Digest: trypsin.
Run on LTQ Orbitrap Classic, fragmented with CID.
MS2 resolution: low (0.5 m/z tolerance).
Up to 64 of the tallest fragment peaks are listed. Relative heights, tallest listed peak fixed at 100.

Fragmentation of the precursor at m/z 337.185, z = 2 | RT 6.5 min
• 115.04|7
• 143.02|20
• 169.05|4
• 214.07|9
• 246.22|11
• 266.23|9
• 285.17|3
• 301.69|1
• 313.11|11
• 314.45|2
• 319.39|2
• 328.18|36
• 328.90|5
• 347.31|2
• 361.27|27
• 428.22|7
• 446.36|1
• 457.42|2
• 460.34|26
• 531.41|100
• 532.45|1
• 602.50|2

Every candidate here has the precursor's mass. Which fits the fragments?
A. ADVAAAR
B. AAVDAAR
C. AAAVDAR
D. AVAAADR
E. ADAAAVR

C
b and y ions with a match: 4 for A, 7 for B, 11 for C, 4 for D and 3 for E.

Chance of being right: 99%
Annotated peaks:
| m/z | ion |
|---|---|
| 531.41 | y5 |
| 328.18 | p-18^2+ |
| 361.27 | y3 |
| 460.34 | y4 |
| 143.02 | b2 |
| 313.11 | b4 |
| 246.22 | y2 |
| 214.07 | b3 |
| 266.23 | y5^2+ |
| 115.04 | a2 |
| 428.22 | b5 |
| 285.17 | a4 |
| 602.50 | y6 |
| 532.45 | y5 13C |